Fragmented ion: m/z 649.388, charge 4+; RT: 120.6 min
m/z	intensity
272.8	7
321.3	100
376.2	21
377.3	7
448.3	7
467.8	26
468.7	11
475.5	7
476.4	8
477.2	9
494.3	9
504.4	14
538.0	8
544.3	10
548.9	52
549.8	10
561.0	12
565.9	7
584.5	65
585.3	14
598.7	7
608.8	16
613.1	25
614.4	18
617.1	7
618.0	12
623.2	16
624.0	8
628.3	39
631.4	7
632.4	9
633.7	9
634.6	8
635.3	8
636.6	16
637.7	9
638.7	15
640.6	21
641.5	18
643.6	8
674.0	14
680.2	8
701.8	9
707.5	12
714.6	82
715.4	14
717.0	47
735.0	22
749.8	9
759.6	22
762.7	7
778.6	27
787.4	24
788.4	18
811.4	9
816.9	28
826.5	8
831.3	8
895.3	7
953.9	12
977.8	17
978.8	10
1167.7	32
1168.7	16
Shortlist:
  (+229.16)-TVAPVVTQAAPPTPTPPVPPAK(+229.16) 0.90
PTMs: a TMT 6/10/11-plex tag on the N-terminus and a TMT 6/10/11-plex tag on K22
Backbone bonds with an ion: 6 of 21
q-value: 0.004
Protein: Ras-associated and pleckstrin homology domains-containing protein 1 (RAPH1, Q70E73)
Neutral mass: 2593.523 Da
Interpreted peaks:
y1: 376.2
y3: 544.3
y3^2: 272.8
y4^2: 321.3
y7^2: 467.8
y12^2: 714.6
b9^2: 548.9
b10: 1167.7
b10^2: 584.5
b15^2: 831.3
b18^2: 977.8
b6-H2O: 778.6
y1+i: 377.3
b10+i: 1168.7

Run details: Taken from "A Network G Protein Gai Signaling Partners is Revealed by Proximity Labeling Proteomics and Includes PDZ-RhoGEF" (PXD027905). Sampled organism(s): Homo sapiens. Digestion of the proteins employed trypsin. The fragmentation method was CID, and the measurements were made on Orbitrap Fusion. Fragment m/z values are accurate only to about 0.5.